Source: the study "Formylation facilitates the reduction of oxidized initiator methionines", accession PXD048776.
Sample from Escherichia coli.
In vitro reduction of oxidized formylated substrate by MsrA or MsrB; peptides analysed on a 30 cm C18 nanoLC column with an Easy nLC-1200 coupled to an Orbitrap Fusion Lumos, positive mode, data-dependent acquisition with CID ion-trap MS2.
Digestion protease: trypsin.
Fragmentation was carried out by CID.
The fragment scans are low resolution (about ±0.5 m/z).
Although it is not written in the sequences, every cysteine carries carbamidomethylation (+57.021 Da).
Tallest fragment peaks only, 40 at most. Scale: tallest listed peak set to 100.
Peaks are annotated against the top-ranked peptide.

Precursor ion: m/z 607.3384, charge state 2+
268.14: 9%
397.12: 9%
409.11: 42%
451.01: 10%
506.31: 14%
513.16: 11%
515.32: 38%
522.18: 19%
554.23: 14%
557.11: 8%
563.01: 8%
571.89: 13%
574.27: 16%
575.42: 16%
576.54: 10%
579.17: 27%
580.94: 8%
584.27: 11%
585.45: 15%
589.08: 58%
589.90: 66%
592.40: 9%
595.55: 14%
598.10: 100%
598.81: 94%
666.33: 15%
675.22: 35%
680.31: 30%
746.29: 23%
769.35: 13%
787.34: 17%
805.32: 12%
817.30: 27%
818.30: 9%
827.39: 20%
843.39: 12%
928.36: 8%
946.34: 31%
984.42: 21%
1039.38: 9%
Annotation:
268.14,b(3)-H2O
409.11,y(3)
515.32,y(9)++
522.18,y(4)
563.01,y(10)-H2O++
571.89,y(10)++
579.17,y(5)
598.10,precursor-H2O++
680.31,y(6)
787.34,b(8)-H2O
805.32,b(8)
827.39,y(7)
928.36,y(8)
1039.38,b(10)
Candidates:
1. ALTTFTGLPHR [0.99]
PTMs: none | Explained intensity: 38% | Bonds covered: 9 of 10 | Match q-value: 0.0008 | Measured neutral mass: 1212.662 Da | Order not fixed by the main ion series: P9-H10